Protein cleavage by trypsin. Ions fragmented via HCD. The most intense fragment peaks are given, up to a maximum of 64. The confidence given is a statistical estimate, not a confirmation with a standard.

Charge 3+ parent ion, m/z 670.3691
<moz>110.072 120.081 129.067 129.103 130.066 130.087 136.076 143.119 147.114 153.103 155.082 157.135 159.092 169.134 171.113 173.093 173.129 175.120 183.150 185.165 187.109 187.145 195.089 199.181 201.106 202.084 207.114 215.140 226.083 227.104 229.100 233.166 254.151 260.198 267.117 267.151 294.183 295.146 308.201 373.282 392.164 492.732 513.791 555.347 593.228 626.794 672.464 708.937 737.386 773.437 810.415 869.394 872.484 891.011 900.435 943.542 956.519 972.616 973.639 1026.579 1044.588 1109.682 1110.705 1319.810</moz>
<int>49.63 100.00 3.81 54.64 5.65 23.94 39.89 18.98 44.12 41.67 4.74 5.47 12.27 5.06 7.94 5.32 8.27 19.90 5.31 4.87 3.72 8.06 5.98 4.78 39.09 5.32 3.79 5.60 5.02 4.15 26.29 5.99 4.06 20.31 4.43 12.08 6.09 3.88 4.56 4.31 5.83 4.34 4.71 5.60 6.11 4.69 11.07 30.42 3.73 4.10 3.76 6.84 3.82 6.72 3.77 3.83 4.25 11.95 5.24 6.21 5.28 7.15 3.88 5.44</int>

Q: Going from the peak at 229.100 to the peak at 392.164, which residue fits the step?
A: The interval measures 163.064 and matches tyrosine (Y), residue mass 163.063.

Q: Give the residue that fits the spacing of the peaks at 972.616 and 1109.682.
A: The peaks are 137.066 apart, matching histidine (H) with residue mass 137.059.

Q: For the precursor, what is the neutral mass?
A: That works out to 2008.085 Da: (m/z − 1.00728) × 3.

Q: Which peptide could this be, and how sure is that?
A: {"PMYSNPPIHGASIVATILK": "95%"}

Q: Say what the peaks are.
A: y1-H2O+ (129.10) | Imm-H (110.07) | y1+ (147.11) | Imm-Y (136.08) | a2+ (201.11) | y14++ (708.94) | b2+ (229.10) | y1-NH3+ (130.09) | y2+ (260.20) | VA-CO internal (143.12) | y10+ (972.62) | y3++ (187.15) | VA internal (171.11) | y11+ (1109.68) | y17++ (891.01) | HG internal (195.09) | b3+ (392.16) | TI internal (215.14) | y11++ (555.35) | y13+ (1319.81) | SN internal (202.08) | AT internal (173.09) | AT-H2O internal (155.08) | b12++ (626.79) | y3+ (373.28) | y18++ (956.52) | GA internal (129.07) | b8+ (900.44)